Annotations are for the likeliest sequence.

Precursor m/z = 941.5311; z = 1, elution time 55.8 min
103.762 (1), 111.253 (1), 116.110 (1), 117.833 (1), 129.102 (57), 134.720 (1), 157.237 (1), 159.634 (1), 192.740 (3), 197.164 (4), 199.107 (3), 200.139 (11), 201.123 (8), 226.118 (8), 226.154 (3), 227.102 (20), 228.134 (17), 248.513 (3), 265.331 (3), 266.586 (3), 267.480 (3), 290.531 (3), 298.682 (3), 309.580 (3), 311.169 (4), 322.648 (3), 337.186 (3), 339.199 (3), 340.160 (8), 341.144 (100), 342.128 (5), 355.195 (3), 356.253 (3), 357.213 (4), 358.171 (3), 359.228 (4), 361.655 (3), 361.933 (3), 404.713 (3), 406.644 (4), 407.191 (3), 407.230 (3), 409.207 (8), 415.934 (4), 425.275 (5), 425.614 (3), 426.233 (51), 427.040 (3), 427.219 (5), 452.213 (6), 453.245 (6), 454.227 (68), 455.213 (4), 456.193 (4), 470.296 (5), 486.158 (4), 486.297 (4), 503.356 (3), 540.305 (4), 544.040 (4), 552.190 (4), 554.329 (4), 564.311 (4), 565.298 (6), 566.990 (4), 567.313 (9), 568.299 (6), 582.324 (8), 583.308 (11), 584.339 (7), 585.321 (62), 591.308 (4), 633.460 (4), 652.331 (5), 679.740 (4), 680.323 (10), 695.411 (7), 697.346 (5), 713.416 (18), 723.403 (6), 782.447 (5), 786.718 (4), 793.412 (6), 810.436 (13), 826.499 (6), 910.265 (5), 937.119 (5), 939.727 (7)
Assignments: 201.123: a2; 337.186: internal KPE-H2O; 341.144: internal PEN; 355.195: internal KPE; 357.213: b3; 359.228: y3; 454.227: internal PENI; 565.298: b5-H2O; 567.313: y5-H2O; 568.299: y5-NH3; 583.308: b5; 585.321: y5; 680.323: b6-NH3; 695.411: y6-H2O; 697.346: b6; 713.416: y6; 793.412: b7-NH3; 810.436: b7; 826.499: y7
Best match: DLKPENIL - outside chance, 30%; alternatively DIKPENIL - outside chance, 30%; alternatively DLKPENLL - outside chance, 20%; alternatively DIKPENLL - outside chance, 20%
I/L variants: identical fragment masses.
Measured neutral mass: 940.524 Da

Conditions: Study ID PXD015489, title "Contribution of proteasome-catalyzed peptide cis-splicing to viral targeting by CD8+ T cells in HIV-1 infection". The biological source of the sample is Homo sapiens. Recorded for this sample: strain: C8166; material: T cell line cells; treatment: HIV-1 IIIB infection; extract: HLA class I-bound peptides (W6/32 immunoprecipitation). No enzymatic digestion preceded the measurement of these peptides. MS used: Orbitrap Fusion Lumos.